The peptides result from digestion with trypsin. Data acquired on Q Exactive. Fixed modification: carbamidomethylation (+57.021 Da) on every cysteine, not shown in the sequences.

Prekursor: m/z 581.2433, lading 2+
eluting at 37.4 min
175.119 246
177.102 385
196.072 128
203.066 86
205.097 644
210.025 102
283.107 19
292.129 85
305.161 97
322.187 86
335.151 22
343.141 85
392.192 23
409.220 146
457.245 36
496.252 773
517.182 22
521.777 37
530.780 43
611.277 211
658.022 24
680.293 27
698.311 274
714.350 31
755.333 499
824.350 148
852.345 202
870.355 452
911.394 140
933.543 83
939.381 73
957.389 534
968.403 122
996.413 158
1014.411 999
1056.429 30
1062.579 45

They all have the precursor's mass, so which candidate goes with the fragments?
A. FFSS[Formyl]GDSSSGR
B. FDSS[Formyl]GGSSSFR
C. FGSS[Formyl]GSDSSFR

Pick C, FGSS[Formyl]GSDSSFR. How many b and y ions does each candidate match? 2 for A, 5 for B and 12 for C.

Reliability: fairly confident, 90%
Assigned peaks:
- y1, 175.119
- a2, 177.102
- internal SS[Formyl], 203.066
- b2, 205.097
- b3, 292.129
- y2-NH3, 305.161
- y2, 322.187
- y3-NH3, 392.192
- y3, 409.220
- y4, 496.252
- y5, 611.277
- y6-H2O, 680.293
- y6, 698.311
- y7, 755.333
- y8-H2O, 852.345
- y8, 870.355
- y9-H2O, 939.381
- y9, 957.389
- y10-H2O, 996.413
- y10, 1014.411